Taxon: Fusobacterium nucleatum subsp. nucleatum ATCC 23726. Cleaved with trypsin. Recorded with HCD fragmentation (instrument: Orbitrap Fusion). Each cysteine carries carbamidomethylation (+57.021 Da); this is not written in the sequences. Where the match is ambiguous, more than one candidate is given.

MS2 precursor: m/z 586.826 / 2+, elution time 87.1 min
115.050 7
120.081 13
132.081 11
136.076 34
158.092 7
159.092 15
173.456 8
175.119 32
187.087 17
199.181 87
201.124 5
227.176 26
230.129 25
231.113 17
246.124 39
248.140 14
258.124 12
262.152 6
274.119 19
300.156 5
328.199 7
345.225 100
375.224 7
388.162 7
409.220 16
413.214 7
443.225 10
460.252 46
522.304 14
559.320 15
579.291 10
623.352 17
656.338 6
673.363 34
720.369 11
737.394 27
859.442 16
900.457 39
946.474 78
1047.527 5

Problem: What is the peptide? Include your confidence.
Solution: LISWNVN(deam)GIR, probability 0.99

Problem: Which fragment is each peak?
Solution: y3 (345.225), a2 (199.181), y8 (946.474), y4 (460.252), internal SW-CO (246.124), y6 (673.363), y1 (175.119), b2 (227.176), internal SW (274.119), y7 (859.442), y5 (559.320), imm(W) (159.092), y4-NH3 (443.225), y1-NH3 (158.092), y3-NH3 (328.199), internal SWN (388.162), y6-NH3 (656.338), internal IS (201.124)

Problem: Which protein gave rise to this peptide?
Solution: Exodeoxyribonuclease III (xth, D5RE30), residues 3 to 12.